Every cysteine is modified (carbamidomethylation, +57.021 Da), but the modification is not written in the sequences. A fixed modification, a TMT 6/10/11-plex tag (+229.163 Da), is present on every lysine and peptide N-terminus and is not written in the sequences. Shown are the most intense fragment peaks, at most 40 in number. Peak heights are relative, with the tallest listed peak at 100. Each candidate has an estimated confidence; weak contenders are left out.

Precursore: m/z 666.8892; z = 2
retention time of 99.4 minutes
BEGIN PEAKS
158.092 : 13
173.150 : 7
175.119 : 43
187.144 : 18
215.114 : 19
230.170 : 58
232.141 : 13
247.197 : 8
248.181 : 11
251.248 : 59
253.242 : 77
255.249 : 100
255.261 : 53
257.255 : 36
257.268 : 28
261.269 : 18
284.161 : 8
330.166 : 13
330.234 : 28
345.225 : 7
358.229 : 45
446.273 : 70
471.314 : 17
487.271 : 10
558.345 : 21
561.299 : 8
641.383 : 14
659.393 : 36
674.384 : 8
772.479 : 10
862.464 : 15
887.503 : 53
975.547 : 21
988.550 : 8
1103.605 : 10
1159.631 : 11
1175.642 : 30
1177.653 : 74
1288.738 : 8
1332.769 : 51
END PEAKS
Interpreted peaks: y1 +R at 175.119; y2 +G at 232.141; y3 +I at 345.225; y4 +T at 446.273; y5 +D at 561.299; y6 +L at 674.384; y8 +ST at 862.464; y9 +L at 975.547; b1 +Q at 358.229; b2 +L at 471.314; b3 +S at 558.345; b4 +T at 659.393; b5 +L at 772.479; b6 +D at 887.503; b7 +T at 988.550; y1-NH3 at 158.092; y2-NH3 at 215.114; b4-H2O at 641.383; a1 at 330.234; precursor at 1332.769; int TLD at 330.166; intact tag at 230.170
Suggested sequence: QLSTLDTIGR (very strong, 99%)
PTMs: only the fixed ones; Mass error: +2.0 ppm; Backbone bonds with an ion: 9 of 9; Observed mass: 1331.764 Da; Order not shown by the fragments: none

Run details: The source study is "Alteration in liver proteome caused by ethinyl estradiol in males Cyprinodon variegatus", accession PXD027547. In terms of species, the sample is from Cyprinodon variegatus. Conditions of this sample: run type: fraction series; material: liver; sex: male; TMT mix: 5 ethinyl estradiol 100 ng/L pools and 5 solvent control (DMSO) pools; time: 7 days exposure. Digestion enzyme: trypsin. Instrument of acquisition: LTQ Orbitrap Elite.